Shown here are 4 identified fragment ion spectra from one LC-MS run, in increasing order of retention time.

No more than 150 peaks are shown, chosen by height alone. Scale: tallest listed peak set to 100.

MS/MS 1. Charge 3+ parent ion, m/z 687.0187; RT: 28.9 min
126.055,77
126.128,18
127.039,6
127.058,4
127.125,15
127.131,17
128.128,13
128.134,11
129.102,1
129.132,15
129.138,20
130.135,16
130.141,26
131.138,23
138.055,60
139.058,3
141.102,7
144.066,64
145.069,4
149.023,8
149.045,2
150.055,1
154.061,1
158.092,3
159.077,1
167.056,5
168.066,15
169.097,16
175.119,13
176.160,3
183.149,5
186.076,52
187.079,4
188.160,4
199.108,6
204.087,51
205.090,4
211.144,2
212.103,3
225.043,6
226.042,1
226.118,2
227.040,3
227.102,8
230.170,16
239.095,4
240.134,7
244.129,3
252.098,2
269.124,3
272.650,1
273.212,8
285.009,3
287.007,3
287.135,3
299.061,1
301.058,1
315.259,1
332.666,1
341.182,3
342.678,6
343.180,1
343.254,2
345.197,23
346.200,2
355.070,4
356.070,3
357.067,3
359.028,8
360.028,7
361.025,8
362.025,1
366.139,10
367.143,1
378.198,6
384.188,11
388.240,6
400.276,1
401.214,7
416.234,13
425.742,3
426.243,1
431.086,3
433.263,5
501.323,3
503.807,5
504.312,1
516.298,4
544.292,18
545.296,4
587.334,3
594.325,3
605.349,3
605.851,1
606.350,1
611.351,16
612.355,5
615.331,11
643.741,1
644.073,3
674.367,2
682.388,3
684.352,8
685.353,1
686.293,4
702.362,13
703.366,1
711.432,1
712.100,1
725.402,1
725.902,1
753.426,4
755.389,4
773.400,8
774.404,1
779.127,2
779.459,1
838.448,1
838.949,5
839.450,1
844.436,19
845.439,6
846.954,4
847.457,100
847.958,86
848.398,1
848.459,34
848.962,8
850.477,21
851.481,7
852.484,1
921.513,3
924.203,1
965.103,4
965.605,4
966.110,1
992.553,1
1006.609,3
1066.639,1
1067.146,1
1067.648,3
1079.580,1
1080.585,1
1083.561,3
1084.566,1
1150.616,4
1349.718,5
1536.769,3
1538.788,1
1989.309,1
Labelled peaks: y1 +R at 175.12, y3 +PE at 401.21, y5 +PL at 611.35, y6 +A at 682.39, y7 +A at 753.43, y8 +P at 850.48, y8²⁺ at 425.74, y9 +A at 921.51, y10 +A at 992.55, y11 +S at 1079.58, y12 +A at 1150.62, y14 +AQ at 1349.72, b1 +(tmt)-D at 345.20, b2 +A at 416.23, b3 +Q at 544.29, b4 +A at 615.33, b5 +S at 702.36, b6 +A at 773.40, b7 +A at 844.44, b10 +PAA at 1083.56, y1-NH3 at 158.09, y2-NH3 at 287.14, y3-NH3 at 384.19, y5-NH3 at 594.33, b5-H2O at 684.35, b6-H2O at 755.39, a2 at 388.24, a3 at 516.30, a4 at 587.33, a5 at 674.37, oxonium HexNAc fragment at 138.06, oxonium HexNAc fragment at 144.07, oxonium HexNAc-2H2O at 168.07, oxonium HexNAc-H2O at 186.08, oxonium HexNAc at 204.09, oxonium HexHexNAc at 366.14, Y0²⁺ at 847.46, AP-CO internal at 141.10, AS internal at 159.08, AP internal at 169.10, PL-CO internal at 183.15, PE-CO internal at 199.11, PL internal at 211.14, PE internal at 227.10, AAP internal at 240.13, whole tag at 230.17, reporter at 126.13, reporter at 127.13, reporter at 127.13, reporter at 128.13, reporter at 128.13, reporter at 129.13, reporter at 129.14, reporter at 130.14, reporter at 130.14, reporter at 131.14, oxonium HexNAc fragment M+1 at 139.06, oxonium HexNAc fragment M+1 at 145.07, oxonium HexNAc-H2O M+1 at 187.08, oxonium HexNAc M+1 at 205.09, b1 M+1 at 346.20, oxonium HexHexNAc M+1 at 367.14, y8²⁺ M+1 at 426.24, b3 M+1 at 545.30, y5 M+1 at 612.36, b5-H2O M+1 at 685.35, b5 M+1 at 703.37, b6 M+1 at 774.40, b7 M+1 at 845.44, Y0²⁺ M+1 at 847.96, Y0²⁺ M+2 at 848.46, Y0²⁺ M+3 at 848.96, y8 M+1 at 851.48, y8 M+2 at 852.48, y11 M+1 at 1080.59, b10 M+1 at 1084.57
Best hit: (tmt)-DAQAS(O-HexNAc1Hex1)AAPAAPLPER, very likely, 90%
Modifications: a TMT 6/10/11-plex tag on the N-terminus and O-linked sugar of composition HexNAc1Hex1 on S5
Molecular formula: C84[13C]4H144N21[15N]O34
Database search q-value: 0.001
Observed mass: 2058.034 Da
Stretches of unproven order: P11-L12, P13-E14

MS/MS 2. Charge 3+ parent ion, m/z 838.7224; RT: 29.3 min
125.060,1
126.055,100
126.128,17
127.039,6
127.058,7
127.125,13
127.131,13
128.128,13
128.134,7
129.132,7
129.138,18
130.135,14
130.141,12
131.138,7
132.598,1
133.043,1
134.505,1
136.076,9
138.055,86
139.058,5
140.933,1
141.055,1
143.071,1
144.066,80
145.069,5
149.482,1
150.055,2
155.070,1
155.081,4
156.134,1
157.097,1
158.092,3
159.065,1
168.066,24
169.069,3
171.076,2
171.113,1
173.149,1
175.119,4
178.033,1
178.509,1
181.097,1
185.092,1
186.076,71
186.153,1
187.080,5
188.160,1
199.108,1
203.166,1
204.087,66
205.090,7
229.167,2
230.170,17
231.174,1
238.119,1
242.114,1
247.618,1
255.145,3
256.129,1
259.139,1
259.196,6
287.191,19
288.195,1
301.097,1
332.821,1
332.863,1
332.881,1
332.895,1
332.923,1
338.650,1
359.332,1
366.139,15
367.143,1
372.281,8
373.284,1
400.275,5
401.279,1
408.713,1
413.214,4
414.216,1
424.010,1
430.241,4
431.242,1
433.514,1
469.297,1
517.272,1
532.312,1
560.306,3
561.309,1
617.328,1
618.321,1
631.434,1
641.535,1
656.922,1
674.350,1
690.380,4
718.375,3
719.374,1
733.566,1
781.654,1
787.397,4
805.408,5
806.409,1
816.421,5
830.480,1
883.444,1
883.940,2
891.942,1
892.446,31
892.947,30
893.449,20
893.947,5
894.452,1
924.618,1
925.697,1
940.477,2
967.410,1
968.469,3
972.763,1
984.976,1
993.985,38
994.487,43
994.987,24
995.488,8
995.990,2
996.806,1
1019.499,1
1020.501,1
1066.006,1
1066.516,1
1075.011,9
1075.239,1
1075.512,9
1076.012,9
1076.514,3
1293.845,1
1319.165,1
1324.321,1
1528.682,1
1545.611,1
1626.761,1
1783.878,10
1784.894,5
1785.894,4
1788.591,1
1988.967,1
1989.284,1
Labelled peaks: y1 +R at 175.12, y4 +PGT at 430.24, y5 +S at 517.27, y5²⁺ at 259.14, y6 +T at 618.32, y8 +PT at 816.42, y8²⁺ at 408.71, b1 +(tmt)-G at 287.19, b2 +I at 400.28, b3 +C(cam) at 560.31, b4 +G at 617.33, b5 +T at 718.38, b6 +S at 805.41, b7 +Y at 968.47, y1-NH3 at 158.09, y4-NH3 at 413.21, b6-H2O at 787.40, a1 at 259.20, a2 at 372.28, a3 at 532.31, a5 at 690.38, a7 at 940.48, oxonium HexNAc fragment at 138.06, oxonium HexNAc fragment at 144.07, oxonium HexNAc-2H2O at 168.07, oxonium HexNAc-H2O at 186.08, oxonium HexNAc at 204.09, oxonium HexHexNAc at 366.14, Y0²⁺ at 892.45, Y1²⁺ at 993.99, Y0 at 1783.88, PG internal at 155.08, SP-CO internal at 157.10, PT-CO internal at 171.11, PT-H2O internal at 181.10, SP internal at 185.09, PT internal at 199.11, PGT-H2O internal at 238.12, SPG internal at 242.11, PGT internal at 256.13, C(cam) immonium at 133.04, Y immonium at 136.08, whole tag at 230.17, reporter at 126.13, reporter at 127.13, reporter at 127.13, reporter at 128.13, reporter at 128.13, reporter at 129.13, reporter at 129.14, reporter at 130.14, reporter at 130.14, reporter at 131.14, oxonium HexNAc fragment M+1 at 139.06, oxonium HexNAc fragment M+1 at 145.07, oxonium HexNAc-2H2O M+1 at 169.07, oxonium HexNAc-H2O M+1 at 187.08, oxonium HexNAc M+1 at 205.09, whole tag M+1 at 231.17, b1 M+1 at 288.20, oxonium HexHexNAc M+1 at 367.14, a2 M+1 at 373.28, b2 M+1 at 401.28, y4-NH3 M+1 at 414.22, y4 M+1 at 431.24, b3 M+1 at 561.31, b5 M+1 at 719.37, b6 M+1 at 806.41, Y0²⁺ M+1 at 892.95, Y0²⁺ M+2 at 893.45, Y0²⁺ M+3 at 893.95, Y1²⁺ M+1 at 994.49, Y1²⁺ M+2 at 994.99, Y1²⁺ M+3 at 995.49, Y0 M+1 at 1784.89, Y0 M+2 at 1785.89
Best hit: (tmt)-GIC(cam)GTSYPTTSPGTR + O-linked sugar of composition HexNAc2Hex2 (+730.264 Da) (site open), very likely, 90%
Observed mass: 2513.145 Da

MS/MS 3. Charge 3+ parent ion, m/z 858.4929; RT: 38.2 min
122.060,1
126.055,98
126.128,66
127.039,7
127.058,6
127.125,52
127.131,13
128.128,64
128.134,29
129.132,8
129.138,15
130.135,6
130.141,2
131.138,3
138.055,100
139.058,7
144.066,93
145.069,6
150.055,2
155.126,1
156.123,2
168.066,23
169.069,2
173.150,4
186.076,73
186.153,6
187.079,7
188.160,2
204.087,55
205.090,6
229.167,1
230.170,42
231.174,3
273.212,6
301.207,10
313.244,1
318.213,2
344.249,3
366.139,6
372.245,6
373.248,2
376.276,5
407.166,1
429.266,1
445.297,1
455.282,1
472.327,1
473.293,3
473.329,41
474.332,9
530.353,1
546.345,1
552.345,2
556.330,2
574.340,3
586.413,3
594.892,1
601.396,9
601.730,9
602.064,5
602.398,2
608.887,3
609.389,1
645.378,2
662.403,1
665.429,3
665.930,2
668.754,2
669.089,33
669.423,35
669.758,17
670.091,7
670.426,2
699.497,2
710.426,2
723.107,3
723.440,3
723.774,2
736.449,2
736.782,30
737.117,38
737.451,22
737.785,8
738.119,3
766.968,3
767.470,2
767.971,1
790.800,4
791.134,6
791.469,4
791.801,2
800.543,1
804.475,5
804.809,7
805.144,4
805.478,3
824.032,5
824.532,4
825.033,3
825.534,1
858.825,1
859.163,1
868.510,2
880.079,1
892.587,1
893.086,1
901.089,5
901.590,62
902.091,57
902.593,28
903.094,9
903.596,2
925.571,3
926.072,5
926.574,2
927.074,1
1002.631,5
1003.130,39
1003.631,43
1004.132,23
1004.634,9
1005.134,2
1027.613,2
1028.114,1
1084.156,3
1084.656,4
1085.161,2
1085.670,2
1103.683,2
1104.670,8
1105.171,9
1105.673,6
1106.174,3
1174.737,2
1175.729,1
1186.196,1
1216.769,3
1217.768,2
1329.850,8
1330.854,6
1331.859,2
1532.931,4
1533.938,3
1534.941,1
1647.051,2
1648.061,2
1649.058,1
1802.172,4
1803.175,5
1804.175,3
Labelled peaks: y1 +K(tmt) at 376.28, y2 +P at 473.33, y3 +I at 586.41, y4 +L at 699.50, y5 +T at 800.54, b1 +(tmt)-A at 301.21, b2 +A at 372.25, b3 +T at 473.29, b4 +T at 574.34, b5 +A at 645.38, b6 +K(tmt) at 1002.63, b7 +T at 1103.68, b7²⁺ at 552.35, b8 +L at 1216.77, b8²⁺ at 608.89, b9 +I at 1329.85, b9²⁺ at 665.43, b3-H2O at 455.28, b4-H2O at 556.33, a1 at 273.21, a2 at 344.25, a3 at 445.30, a4 at 546.35, oxonium HexNAc fragment at 138.06, oxonium HexNAc fragment at 144.07, oxonium HexNAc-2H2O at 168.07, oxonium HexNAc-H2O at 186.08, oxonium HexNAc at 204.09, oxonium HexHexNAc at 366.14, Y0³⁺ at 601.40, Y1³⁺ at 669.09, Y0²⁺ at 901.59, Y1²⁺ at 1003.13, Y0 at 1802.17, TAK(tmt) internal at 530.35, whole tag at 230.17, reporter at 126.13, reporter at 127.13, reporter at 127.13, reporter at 128.13, reporter at 128.13, reporter at 129.13, reporter at 129.14, reporter at 130.14, reporter at 130.14, reporter at 131.14, oxonium HexNAc fragment M+1 at 139.06, oxonium HexNAc fragment M+1 at 145.07, oxonium HexNAc-2H2O M+1 at 169.07, oxonium HexNAc-H2O M+1 at 187.08, oxonium HexNAc M+1 at 205.09, whole tag M+1 at 231.17, b2 M+1 at 373.25, y2 M+1 at 474.33, Y0³⁺ M+1 at 601.73, Y0³⁺ M+2 at 602.06, Y0³⁺ M+3 at 602.40, b8²⁺ M+1 at 609.39, b9²⁺ M+1 at 665.93, Y1³⁺ M+1 at 669.42, Y1³⁺ M+2 at 669.76, Y1³⁺ M+3 at 670.09, Y0²⁺ M+1 at 902.09, Y0²⁺ M+2 at 902.59, Y0²⁺ M+3 at 903.09, Y1²⁺ M+1 at 1003.63, Y1²⁺ M+2 at 1004.13, Y1²⁺ M+3 at 1004.63, b8 M+1 at 1217.77, b9 M+1 at 1330.85, b9 M+2 at 1331.86, Y0 M+1 at 1803.18, Y0 M+2 at 1804.18
Best hit: (tmt)-AATTAK(tmt)TLIPK(tmt) with O-linked sugar of composition HexNAc3Hex1 (+771.291 Da) (unlocalised), very likely, 90%
Observed mass: 2572.457 Da

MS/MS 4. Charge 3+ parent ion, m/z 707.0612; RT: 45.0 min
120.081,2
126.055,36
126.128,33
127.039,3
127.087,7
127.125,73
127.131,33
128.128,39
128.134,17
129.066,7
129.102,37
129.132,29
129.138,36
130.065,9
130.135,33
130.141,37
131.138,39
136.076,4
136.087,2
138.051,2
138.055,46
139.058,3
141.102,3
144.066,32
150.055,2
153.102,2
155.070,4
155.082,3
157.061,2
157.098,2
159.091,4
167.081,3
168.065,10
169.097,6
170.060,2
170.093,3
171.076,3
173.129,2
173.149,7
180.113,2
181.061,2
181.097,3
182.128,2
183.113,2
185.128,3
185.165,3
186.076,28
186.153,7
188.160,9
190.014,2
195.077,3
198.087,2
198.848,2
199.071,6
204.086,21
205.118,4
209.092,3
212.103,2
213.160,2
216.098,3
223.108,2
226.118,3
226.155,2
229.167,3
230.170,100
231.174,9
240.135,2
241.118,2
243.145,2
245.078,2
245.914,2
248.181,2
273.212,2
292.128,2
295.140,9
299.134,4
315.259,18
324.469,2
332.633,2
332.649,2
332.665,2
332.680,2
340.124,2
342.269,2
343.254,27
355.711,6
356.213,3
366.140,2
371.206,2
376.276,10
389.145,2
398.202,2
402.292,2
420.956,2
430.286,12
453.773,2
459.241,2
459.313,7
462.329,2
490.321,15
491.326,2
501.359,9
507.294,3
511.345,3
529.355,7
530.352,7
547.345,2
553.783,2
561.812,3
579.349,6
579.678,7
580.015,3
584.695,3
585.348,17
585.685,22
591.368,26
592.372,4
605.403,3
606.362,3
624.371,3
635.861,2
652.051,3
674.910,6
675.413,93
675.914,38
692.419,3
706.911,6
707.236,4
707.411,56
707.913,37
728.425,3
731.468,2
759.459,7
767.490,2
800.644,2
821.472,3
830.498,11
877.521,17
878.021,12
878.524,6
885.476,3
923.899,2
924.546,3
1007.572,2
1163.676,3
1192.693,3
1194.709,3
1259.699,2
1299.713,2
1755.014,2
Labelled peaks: y1 +K(tmt) at 376.28, y4 +HTN at 728.43, y6 +PV at 924.55, b1 +(tmt)-I at 343.25, b2 +F at 490.32, b3 +T at 591.37, b5 +PA at 759.46, b6 +A at 830.50, b9 +PVH at 1163.68, y4-H2O²⁺ at 355.71, y6-H2O²⁺ at 453.77, a1 at 315.26, a2 at 462.33, a5 at 731.47, oxonium HexNAc fragment at 138.06, oxonium HexNAc fragment at 144.07, oxonium HexNAc-2H2O at 168.07, oxonium HexNAc-H2O at 186.08, oxonium HexNAc at 204.09, oxonium HexHexNAc at 366.14, Y0³⁺ at 585.35, Y0²⁺ at 877.52, PAA internal at 240.14, F immonium at 120.08, whole tag at 230.17, reporter at 126.13, reporter at 127.13, reporter at 127.13, reporter at 128.13, reporter at 128.13, reporter at 129.13, reporter at 129.14, reporter at 130.14, reporter at 130.14, reporter at 131.14, oxonium HexNAc fragment M+1 at 139.06, whole tag M+1 at 231.17, y4-H2O²⁺ M+1 at 356.21, b2 M+1 at 491.33, Y0³⁺ M+1 at 585.69, b3 M+1 at 592.37, Y0²⁺ M+1 at 878.02, Y0²⁺ M+2 at 878.52
Best hit: (tmt)-IFTPAAPVHTNK(tmt), carrying O-linked sugar of composition HexNAc1Hex1 (+365.132 Da) at an undetermined site, very likely, 90%
Observed mass: 2118.162 Da

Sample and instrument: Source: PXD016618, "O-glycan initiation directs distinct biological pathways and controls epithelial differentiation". The sample under study is from Homo sapiens. Experimental condition: run type: fraction series; strain: HaCaT; material: keratinocyte cell line; extract: Jacalin lectin enriched desialylated O-glycopeptides; method: TMT10plex, Orbitrap Fusion, HCD/ETD; mixed conditions: wild type, GALNT1 knockout, GALNT2 knockout, GALNT3 knockout (three clones each); fraction: high pH fraction 7. Enzyme used for proteolysis: trypsin.